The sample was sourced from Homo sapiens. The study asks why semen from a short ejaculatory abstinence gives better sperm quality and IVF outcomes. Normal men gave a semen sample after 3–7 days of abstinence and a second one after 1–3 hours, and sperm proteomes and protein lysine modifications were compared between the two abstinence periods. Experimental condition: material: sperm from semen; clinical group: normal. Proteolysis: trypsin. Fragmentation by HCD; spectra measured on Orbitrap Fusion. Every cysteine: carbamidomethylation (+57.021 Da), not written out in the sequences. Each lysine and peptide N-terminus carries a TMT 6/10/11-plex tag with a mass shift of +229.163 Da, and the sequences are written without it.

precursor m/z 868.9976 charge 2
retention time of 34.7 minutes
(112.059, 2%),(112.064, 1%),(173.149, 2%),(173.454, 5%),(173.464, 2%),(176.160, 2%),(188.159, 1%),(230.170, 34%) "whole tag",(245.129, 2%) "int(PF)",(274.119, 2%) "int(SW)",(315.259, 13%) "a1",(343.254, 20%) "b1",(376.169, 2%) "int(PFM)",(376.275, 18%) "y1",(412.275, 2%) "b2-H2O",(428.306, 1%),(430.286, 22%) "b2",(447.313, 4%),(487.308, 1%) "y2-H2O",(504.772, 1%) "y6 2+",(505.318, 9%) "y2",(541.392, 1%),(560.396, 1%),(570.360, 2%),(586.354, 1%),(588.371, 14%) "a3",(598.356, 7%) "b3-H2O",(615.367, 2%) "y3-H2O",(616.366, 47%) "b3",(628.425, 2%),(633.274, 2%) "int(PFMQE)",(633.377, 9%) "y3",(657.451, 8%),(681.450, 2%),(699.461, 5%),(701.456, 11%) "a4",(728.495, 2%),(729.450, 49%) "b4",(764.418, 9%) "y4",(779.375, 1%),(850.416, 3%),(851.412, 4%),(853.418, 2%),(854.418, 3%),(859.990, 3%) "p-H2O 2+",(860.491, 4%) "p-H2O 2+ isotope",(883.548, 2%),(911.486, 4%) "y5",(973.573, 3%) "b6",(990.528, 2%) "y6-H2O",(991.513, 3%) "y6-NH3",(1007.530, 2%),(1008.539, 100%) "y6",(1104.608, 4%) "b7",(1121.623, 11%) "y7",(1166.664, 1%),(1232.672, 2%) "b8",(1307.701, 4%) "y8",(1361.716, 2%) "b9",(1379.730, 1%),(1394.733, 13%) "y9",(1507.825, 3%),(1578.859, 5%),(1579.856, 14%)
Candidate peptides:
1. ISWIPFMQEK, probability 99%
PTMs: only the fixed ones | Formula: C77[13C]8H131N15[15N]2O19S | Matched intensity: 83% | Bonds covered: 9 of 9 | Protein match: Protein O-GlcNAcase (OGA, O60502) | Organism: Homo sapiens | Precursor neutral mass: 1735.981 Da | Order not fixed by the main ion series: none